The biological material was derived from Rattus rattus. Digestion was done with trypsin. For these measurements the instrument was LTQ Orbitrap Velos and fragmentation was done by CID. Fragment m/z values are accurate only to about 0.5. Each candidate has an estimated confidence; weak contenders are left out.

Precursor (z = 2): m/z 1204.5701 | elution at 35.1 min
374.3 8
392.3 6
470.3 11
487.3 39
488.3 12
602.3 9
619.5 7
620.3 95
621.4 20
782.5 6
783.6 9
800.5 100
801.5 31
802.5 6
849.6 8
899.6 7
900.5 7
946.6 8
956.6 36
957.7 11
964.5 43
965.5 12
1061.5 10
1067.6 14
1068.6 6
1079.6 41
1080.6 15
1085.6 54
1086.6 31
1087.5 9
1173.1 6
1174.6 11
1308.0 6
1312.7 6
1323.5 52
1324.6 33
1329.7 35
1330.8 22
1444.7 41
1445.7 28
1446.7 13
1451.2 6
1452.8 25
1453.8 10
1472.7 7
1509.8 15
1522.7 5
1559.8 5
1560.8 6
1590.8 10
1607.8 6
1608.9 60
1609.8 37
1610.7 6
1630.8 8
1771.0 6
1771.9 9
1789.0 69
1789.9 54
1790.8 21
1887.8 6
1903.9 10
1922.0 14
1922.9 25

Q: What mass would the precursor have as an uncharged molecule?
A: Take the m/z, subtract 1.00728, multiply what remains by 2, and you get 2407.126 Da.

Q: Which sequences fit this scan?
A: {"(+304.21)-SIDGTADDEDEGVPTDQAIR": "99%"}

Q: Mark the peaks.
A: b(1) = 392.3, y(4)-NH3 = 470.3, y(4) = 487.3, y(4) isotope = 488.3, y(5) or b(3)-H2O = 602.3, b(3) = 620.3, b(3) isotope = 621.4, y(7)-H2O = 782.5, y(7) = 800.5, y(7) isotope = 801.5, b(6) = 849.6, y(8) = 899.6, b(7)-H2O = 946.6, y(9) = 956.6, y(9) isotope = 957.7, b(7) = 964.5, b(7) isotope = 965.5, b(8)-H2O = 1061.5, y(10)-H2O = 1067.6, b(8) = 1079.6, b(8) isotope = 1080.6, y(10) = 1085.6, y(10) isotope = 1086.6, y(12)-NH3 = 1312.7, b(10) = 1323.5, b(10) isotope = 1324.6, y(12) = 1329.7, y(12) isotope = 1330.8, y(13) = 1444.7, y(13) isotope = 1445.7, b(11) = 1452.8, b(11) isotope = 1453.8, b(12) = 1509.8, y(14) = 1559.8, y(14) isotope = 1560.8, b(13)-H2O = 1590.8, b(13) = 1608.9, b(13) isotope = 1609.8, y(15) = 1630.8, y(17)-H2O = 1771.0, y(17) = 1789.0, y(17) isotope = 1789.9, y(18) or b(16)-H2O = 1903.9, b(16) = 1922.0

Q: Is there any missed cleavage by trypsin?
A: Missed cleavages: none.